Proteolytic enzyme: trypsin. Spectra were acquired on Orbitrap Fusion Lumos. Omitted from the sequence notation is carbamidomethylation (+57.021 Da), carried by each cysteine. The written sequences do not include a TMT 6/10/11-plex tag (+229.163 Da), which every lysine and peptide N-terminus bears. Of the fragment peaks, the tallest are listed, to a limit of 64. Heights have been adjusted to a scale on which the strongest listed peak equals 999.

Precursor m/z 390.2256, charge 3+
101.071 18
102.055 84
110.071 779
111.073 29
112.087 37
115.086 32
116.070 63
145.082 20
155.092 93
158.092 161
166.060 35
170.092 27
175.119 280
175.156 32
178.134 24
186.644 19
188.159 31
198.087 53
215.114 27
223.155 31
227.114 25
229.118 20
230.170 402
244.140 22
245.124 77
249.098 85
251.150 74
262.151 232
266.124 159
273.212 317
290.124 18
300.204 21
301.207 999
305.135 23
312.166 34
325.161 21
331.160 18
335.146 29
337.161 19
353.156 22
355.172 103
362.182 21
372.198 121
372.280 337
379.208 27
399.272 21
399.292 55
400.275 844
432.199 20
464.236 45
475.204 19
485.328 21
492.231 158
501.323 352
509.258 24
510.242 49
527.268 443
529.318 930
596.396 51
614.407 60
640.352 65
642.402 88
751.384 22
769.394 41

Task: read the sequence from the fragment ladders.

The neutral mass is 1167.655 Da for the 3+ precursor at m/z 390.2256.

y series, read from the C-terminus, starting from water plus a proton (19.018):
y1 175.119: +156.101 = R
y2 262.151: +87.032 = S
y4 527.268: +265.117 = tentatively H + Q, order unknown
y5 640.352: +113.084 = L/I
y6 769.394: +129.042 = E
The whole peptide (MH+) lies 399.27 above the last y ion, matching tentatively A + V, or G + L/I, after taking off the terminal +229.16, order unknown

b series read N-terminus first; origin at a proton (1.007):
b1 301.207: +300.200 = A with the terminal +229.16
b2 400.275: +99.068 = V
b3 529.318: +129.043 = E
b4 642.402: +113.084 = L/I

From these steps alone: AVEL[265.117 Da]SR. I and L are not distinguished.

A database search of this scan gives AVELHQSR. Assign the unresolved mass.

HQ accounts for the 265.117 gap (calc. 265.117).
The peptide's calculated mass is 1167.656 Da.

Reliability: 0.99
Explained peaks: imm Q 101.071; imm E 102.055; imm H 110.071; imm H isotope 111.073; imm R-NH3 112.087; y1-NH3 158.092; y1 175.119; internal-LH-CO 223.155; internal-VE 229.118; whole tag 230.170; y2-H2O 244.140; y2-NH3 245.124; internal-LH 251.150; y2 262.151; internal-HQ 266.124; a1 273.212; b1 301.207; y5-NH3 2+ 312.166; internal-HQS-H2O 335.146; internal-HQS 353.156; y3-H2O 372.198; a2 372.280; internal-LHQ 379.208; b2 400.275; a3 501.323; y4-H2O 509.258; y4-NH3 510.242; y4 527.268; b3 529.318; a4 614.407; y5 640.352; b4 642.402; y6-H2O 751.384; y6 769.394